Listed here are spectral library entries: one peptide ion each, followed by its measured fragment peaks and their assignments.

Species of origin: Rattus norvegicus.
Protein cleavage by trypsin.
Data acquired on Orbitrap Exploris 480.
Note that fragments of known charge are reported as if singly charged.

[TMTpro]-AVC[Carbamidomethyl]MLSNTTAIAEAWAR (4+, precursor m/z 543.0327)
111.04/98
113.06/20
119.05/10
137.06/13
139.07/11
147.07/25
153.05/17
155.07/91
155.32/10
157.09/12
159.09/40 = imm. W
163.37/10
175.12/37 = y1
177.11/38
185.09/31
199.10/20
201.09/17 = int. AE
202.08/32 = int. SN
227.07/51
227.09/20
256.13/13
269.54/9
368.16/16
376.25/98 = b1
395.12/9
408.45/11
432.23/23 = y3
475.32/90 = b2
503.27/47 = y4
594.25/10
632.31/42 = y5
632.72/10
635.35/100 = b3
703.35/84 = y6
753.03/13
766.39/39 = b4
781.59/10
816.43/17 = y7
887.47/22 = y8
973.24/10
1079.87/10
Posterior probability: 0.99

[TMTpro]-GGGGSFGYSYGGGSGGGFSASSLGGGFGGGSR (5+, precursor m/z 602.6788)
110.07/2
115.05/4 = int. GG
120.08/100 = imm. F
136.08/51 = imm. Y
159.08/2 = int. SA
173.13/4 = int. SL-CO
175.12/4 = y1
177.10/6 = int. FG-CO
184.07/2
193.10/3 = int. GY-CO
201.12/2 = int. SL
205.10/3 = int. FG
221.09/2 = int. GY
223.11/7 = int. YS-CO
227.08/7
228.10/3
230.17/2
235.11/2 = int. SF
241.09/2
251.10/2 = int. YS
274.12/2
290.11/4 = int. GYS-H2O
291.15/4
301.66/2
305.21/2 = tag ion
308.12/2 = int. GYS
310.67/2
319.17/2 = y3
361.20/3
373.15/2
376.19/6 = y4
404.28/2
412.71/3
419.26/2 = b2
433.21/36 = y5
451.32/8
476.28/4 = b3
503.35/2
533.30/10 = b4
540.83/2
564.40/2
580.28/5 = y6
592.34/3 = a5
616.43/2
620.33/34 = b5
621.42/2
630.29/2
637.30/7 = y7
694.33/19 = y8
731.46/2
739.41/2 = a6
749.39/5 = b6-H2O
751.35/60 = y9
767.40/11 = b6
806.41/2 = b7-H2O
824.42/26 = b7
859.52/3
864.43/8 = y10
951.46/4 = y11
987.48/6 = b8
1038.49/8 = y12
1056.50/13 = b9-H2O
1074.51/5 = b9
1176.70/2
Posterior probability: 0.99

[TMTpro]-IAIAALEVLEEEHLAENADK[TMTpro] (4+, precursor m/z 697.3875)
110.07/18 = imm. H
120.08/5
136.08/5
157.13/5 = int. AI-CO
158.09/2
175.12/2
185.13/5 = int. AI
185.16/3
201.12/3 = int. EV-CO
215.14/4 = int. LE-CO
227.08/6
229.12/3 = int. EV
230.17/5
243.13/15 = int. LE
251.15/4 = int. HL
267.11/3 = int. EH
301.71/4
305.21/8 = tag ion
314.17/3 = int. ALE
342.20/3 = int. LEV
380.19/3 = int. EHL
388.29/5
390.30/2 = a1
396.15/2 = int. EEH
418.30/10 = b1
451.32/35 = y1
489.33/20 = b2
507.18/3
508.34/2
525.19/4 = int. EEEH
566.35/31 = y2
601.33/4 = y8++
602.42/37 = b3
610.28/5
637.38/12 = y3
638.28/9
673.45/80 = b4
694.40/2
723.36/2
737.35/2
744.49/100 = b5
751.36/7
751.42/11 = y4
857.58/23 = b6
880.47/8 = y5
934.48/2 = y6-NH3
951.50/20 = y6
979.47/3
986.62/23 = b7
1047.56/2 = y7-NH3
1050.51/3
1064.59/8 = y7
1085.69/7 = b8
1393.83/2
1570.75/5 = y11-H2O
1588.77/5 = y11
1684.83/4 = y12-NH3
1694.96/2 = a13
1701.85/11 = y12
1722.95/6 = b13
1800.93/7 = y13
1836.04/4 = b14
1907.08/4 = b15
2036.12/4 = b16
Posterior probability: 0.90